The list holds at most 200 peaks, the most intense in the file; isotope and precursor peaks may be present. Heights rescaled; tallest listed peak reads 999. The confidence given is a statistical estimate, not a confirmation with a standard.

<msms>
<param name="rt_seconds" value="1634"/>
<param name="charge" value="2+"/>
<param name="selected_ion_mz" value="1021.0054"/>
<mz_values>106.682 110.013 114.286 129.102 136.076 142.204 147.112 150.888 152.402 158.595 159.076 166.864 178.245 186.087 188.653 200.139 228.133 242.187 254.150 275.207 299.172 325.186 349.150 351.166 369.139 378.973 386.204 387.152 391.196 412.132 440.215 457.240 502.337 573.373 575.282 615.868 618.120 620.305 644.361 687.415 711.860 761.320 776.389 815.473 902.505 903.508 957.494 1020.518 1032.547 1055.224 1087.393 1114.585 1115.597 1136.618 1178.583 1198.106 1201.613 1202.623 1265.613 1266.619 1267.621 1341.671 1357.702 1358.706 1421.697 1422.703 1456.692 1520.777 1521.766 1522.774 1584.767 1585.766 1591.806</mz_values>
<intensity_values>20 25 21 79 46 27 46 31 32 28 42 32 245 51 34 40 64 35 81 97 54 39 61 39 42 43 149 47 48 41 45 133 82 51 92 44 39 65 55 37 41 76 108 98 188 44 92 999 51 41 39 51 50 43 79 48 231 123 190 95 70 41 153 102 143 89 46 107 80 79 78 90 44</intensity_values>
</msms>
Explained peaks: 147.112 y1 +K | 275.207 y2 +K | 502.337 y4 +NL | 573.373 y5 +A | 687.415 y6 +N | 815.473 y8 +GA | 902.505 y9 +S | 1178.583 y11 +M(+15.99)E | 1265.613 y12 +S | 1421.697 y13 +K(+27.99) | 1584.767 y14 +Y | 159.076 b2 +AS | 386.204 b4 +LN | 457.240 b5 +A | 620.305 b6 +Y | 776.389 b7 +K(+27.99) | 129.102 y1-H2O | 1114.585 y11-CH4SO | 1201.613 y12-CH4SO | 1357.702 y13-CH4SO | 1520.777 y14-CH4SO | 1591.806 y15-CH4SO | 254.150 b3-H2O | 440.215 b5-NH3 | 186.087 int(NA) | 200.139 int(LN-CO) | 228.133 int(LN) | 242.187 int(LK) | 299.172 int(LNA) | 349.150 int(NAY) | 391.196 int(AYK(+27.99)) | 136.076 imm Y | 903.508 y9 iso1 | 1115.597 y11-CH4SO iso1 | 1202.623 y12-CH4SO iso1 | 1266.619 y12 iso1 | 1267.621 y12 iso2 | 1358.706 y13-CH4SO iso1 | 1422.703 y13 iso1 | 1585.766 y14 iso1
Suggested sequence: ASLNAYK(+27.99)SM(+15.99)ESGANANLKK
Est. probability: 0.90
PTMs: formylation on K7 and oxidation on M9
Chemical formula: C85H141N25O31S
Calculated mass: 2039.9946 Da
Explained intensity: 56%
Cleavages seen: 13 of 18
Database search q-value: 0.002
Taxon: Prevotella intermedia
Neutral mass: 2039.996 Da

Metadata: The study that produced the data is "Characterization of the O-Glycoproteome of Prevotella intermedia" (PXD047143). The sample derives from Prevotella intermedia ATCC 25611 = DSM 20706. Conditions of this sample: strain: ATCC 25611. The sample was digested using trypsin. Source instrument: Orbitrap Fusion Lumos.